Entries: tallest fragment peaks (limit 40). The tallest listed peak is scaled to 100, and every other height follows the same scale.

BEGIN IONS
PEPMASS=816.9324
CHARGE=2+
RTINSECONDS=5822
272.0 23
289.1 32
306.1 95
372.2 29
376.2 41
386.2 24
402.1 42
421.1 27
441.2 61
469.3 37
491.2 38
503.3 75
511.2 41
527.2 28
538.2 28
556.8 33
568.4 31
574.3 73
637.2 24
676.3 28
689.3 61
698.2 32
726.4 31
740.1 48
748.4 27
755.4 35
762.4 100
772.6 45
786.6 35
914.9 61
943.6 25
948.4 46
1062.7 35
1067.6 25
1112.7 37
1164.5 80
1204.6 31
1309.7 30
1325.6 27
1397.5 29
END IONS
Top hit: LILESEGESTATINR
Probability: 99%
Modifications: none
Mass error: +8.3 ppm
Intensity explained: 32%
Measured neutral mass: 1631.850 Da
Residues the ladder does not order: L1-E4, S5-E6, G7-E8, S9-T10, N14-R15
What each peak is: {"272.0": "y2-NH3", "289.1": "y2", "402.1": "y3", "469.3": "b4", "503.3": "y4", "538.2": "b5-H2O", "574.3": "y5", "762.4": "y7", "948.4": "y9", "1164.5": "y11"}

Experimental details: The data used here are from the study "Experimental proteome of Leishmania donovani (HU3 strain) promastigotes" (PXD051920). Sampled organism(s): Leishmania donovani. Recorded for this sample: strain: HU3; material: promastigote cells; time: mid-logarithmic growth phase; medium: RPMI with 10% fetal bovine serum and hemin. The protein sample was treated with trypsin for digestion. The measurements were made on LTQ Orbitrap Velos. Fragments were measured at unit resolution, so match them within 0.5 m/z.